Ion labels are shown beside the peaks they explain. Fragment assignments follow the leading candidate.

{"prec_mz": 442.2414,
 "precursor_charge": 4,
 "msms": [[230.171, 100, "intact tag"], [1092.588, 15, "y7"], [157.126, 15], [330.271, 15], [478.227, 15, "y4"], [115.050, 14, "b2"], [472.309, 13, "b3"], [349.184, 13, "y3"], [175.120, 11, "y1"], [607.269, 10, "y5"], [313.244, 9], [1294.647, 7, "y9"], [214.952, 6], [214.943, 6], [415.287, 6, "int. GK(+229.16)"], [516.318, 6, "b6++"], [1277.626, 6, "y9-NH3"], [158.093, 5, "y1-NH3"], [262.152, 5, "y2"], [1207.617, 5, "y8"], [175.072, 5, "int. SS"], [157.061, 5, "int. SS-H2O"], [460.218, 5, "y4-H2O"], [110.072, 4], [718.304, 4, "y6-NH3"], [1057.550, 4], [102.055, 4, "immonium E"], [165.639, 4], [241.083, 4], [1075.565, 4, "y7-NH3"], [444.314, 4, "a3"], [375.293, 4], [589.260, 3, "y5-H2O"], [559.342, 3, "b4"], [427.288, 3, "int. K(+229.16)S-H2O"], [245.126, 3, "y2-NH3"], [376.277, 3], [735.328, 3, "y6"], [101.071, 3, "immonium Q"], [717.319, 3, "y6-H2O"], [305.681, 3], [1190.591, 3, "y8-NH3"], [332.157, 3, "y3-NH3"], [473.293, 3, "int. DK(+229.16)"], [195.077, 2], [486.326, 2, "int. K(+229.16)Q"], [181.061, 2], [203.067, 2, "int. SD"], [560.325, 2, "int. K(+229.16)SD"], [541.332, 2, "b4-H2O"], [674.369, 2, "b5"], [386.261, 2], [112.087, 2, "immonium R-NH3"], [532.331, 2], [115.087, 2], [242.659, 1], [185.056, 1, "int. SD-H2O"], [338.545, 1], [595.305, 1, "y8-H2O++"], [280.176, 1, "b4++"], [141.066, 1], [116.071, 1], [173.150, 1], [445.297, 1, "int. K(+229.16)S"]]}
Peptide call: GGK(+229.16)SDK(+229.16)QEESSR - 99%
Modified residues: a TMT 6/10/11-plex tag on K3 and a TMT 6/10/11-plex tag on K6; Elemental formula: C66[13C]8H126N20[15N]2O27; Error: -0.4 ppm; Matched intensity: 77%; Bond coverage: 10 of 11; Protein match: Supervillin (SVIL, O95425); Protein's organism: Homo sapiens; Neutral mass: 1764.936 Da

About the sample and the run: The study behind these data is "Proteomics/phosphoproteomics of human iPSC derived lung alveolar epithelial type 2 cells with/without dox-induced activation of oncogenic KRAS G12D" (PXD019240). The sample under study is from Homo sapiens. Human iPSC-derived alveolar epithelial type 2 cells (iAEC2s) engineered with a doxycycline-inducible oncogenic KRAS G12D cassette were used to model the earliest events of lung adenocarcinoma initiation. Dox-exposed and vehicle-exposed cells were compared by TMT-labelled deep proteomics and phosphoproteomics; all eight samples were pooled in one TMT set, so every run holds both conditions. The sample: strain: iPSC line with NKX2-1 GFP and SFTPC tdTomato reporters; material: iPSC-derived alveolar epithelial type 2 cells; genotype: doxycycline-inducible KRAS G12D in AAVS1; extract: whole proteome; tmt mix: doxycycline vs vehicle. The protein sample was treated with trypsin for digestion. The experiment used Q Exactive HF-X as its mass spectrometer. Fragment peaks have been charge-reduced to 1+ wherever their charge could be determined.